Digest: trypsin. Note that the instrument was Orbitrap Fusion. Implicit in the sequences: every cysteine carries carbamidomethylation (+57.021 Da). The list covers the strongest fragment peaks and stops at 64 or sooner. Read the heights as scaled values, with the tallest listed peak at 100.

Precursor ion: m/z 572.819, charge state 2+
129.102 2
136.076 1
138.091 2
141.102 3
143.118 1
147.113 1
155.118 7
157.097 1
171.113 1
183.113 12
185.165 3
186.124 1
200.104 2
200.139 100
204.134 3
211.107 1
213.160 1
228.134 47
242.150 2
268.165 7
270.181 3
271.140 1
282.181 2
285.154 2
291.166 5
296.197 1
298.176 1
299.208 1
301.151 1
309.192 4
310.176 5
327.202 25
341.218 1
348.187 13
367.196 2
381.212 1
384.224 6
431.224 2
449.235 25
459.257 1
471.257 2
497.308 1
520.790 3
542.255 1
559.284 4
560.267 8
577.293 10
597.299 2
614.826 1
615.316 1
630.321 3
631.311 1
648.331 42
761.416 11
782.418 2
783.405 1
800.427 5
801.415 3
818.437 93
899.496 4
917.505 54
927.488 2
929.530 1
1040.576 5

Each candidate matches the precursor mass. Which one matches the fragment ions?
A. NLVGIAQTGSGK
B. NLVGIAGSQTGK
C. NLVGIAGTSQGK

Choice A (NLVGIAQTGSGK).

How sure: 0.99
Identified fragments:
m/z 129.102: y1-H2O
m/z 143.118: internal GI-CO
m/z 147.113: y1
m/z 157.097: internal VG
m/z 171.113: internal GI
m/z 185.165: internal LV-CO
m/z 186.124: y2-H2O
m/z 200.104: internal AQ
m/z 200.139: a2
m/z 204.134: y2
m/z 211.107: b2-NH3
m/z 213.160: internal LV
m/z 228.134: b2
m/z 242.150: internal GIA
m/z 270.181: internal LVG
m/z 291.166: y3
m/z 299.208: a3
m/z 301.151: internal AQT
m/z 309.192: b3-H2O
m/z 310.176: b3-NH3
m/z 327.202: b3
m/z 341.218: internal VGIA
m/z 348.187: y4
m/z 367.196: b4-NH3
m/z 381.212: y8++
m/z 384.224: b4
m/z 431.224: y5-H2O
m/z 449.235: y5
m/z 459.257: y10++
m/z 497.308: b5
m/z 559.284: y6-H2O
m/z 560.267: y6-NH3
m/z 577.293: y6
m/z 630.321: y7-H2O
m/z 648.331: y7
m/z 761.416: y8
m/z 800.427: y9-H2O
m/z 801.415: y9-NH3
m/z 818.437: y9
m/z 899.496: y10-H2O
m/z 917.505: y10